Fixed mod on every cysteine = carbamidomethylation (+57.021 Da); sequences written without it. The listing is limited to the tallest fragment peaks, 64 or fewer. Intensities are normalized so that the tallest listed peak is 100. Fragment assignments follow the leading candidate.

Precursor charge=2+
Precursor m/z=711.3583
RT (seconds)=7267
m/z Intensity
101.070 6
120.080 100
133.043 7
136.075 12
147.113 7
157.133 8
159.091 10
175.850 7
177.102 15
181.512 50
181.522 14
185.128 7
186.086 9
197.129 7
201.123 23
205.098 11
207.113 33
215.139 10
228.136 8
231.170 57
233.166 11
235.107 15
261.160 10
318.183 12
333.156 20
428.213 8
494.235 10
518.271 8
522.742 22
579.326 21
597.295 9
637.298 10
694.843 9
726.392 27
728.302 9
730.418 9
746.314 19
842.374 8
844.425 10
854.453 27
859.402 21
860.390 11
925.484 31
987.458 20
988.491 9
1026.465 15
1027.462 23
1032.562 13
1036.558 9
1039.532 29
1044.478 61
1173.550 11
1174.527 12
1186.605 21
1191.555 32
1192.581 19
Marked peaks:
m/z 101.070: immonium Q
m/z 120.080: immonium F
m/z 133.043: immonium C(cam)
m/z 157.133: a2
m/z 177.102: internal GF-28
m/z 185.128: b2
m/z 186.086: internal QG
m/z 205.098: internal GF
m/z 231.170: y2
m/z 233.166: internal FL-28
m/z 261.160: internal FL
m/z 318.183: internal GFL
m/z 333.156: internal QGF
m/z 428.213: b4
m/z 728.302: b7-18
m/z 746.314: b7
m/z 842.374: b8-17
m/z 859.402: b8
m/z 987.458: b9
m/z 1026.465: b10-18
m/z 1044.478: b10
m/z 1174.527: b11-17
m/z 1191.555: b11
Top hit: LADQCTGLQGFLV (very high, 99%)
Modified residues: only the fixed ones | Theoretical neutral mass: 1420.7021 Da | Precursor error: -0.0 ppm | Intensity explained: 47% | Order not shown by the fragments: L1-A2, D3-Q4, C5-G7, L12-V13

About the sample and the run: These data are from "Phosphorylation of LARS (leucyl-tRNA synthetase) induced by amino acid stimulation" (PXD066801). Sample origin: Homo sapiens. Sample conditions: strain: HEK293T; material: cells; genotype: overexpression of FLAG-tagged LARS; extract: anti-FLAG affinity purification, in-gel digest of LARS band. Proteolysis was carried out with trypsin. Data were collected on Orbitrap Eclipse.